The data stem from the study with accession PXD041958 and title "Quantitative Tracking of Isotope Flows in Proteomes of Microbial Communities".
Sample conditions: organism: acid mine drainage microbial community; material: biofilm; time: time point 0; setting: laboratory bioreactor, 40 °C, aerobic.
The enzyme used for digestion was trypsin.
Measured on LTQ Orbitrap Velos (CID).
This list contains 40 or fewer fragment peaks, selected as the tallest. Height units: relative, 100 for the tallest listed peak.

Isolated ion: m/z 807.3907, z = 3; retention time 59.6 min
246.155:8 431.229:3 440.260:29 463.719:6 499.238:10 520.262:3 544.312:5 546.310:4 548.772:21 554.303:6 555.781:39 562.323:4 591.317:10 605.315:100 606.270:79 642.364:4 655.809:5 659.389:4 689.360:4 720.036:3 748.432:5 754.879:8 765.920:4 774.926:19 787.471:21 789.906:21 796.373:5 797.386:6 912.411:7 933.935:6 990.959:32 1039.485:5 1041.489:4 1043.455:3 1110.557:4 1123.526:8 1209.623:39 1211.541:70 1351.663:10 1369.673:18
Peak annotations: y2 at 246.155, y4 at 440.260, b9++ at 520.262, y5 at 554.303, b10++ at 555.781, b11++ at 605.315, y11++ at 606.270, y12++ at 655.809, b13++ at 689.360, b14++ at 754.879, y7 at 797.386, y8 at 912.411, b17++ at 933.935, b18++ at 990.959, b19++ at 1039.485, y9 at 1043.455, b10 at 1110.557, b21++ at 1123.526, b11 at 1209.623, y11 at 1211.541
Putative peptide: LPPRDPYAEAVPAMDNENPPAR
How sure: confident, 98%
Other candidates: none
Modified residues: none; Mass error: -3.6 ppm; Explained intensity: 72%; Cleavages seen: 11 of 21; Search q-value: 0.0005; Measured neutral mass: 2419.150 Da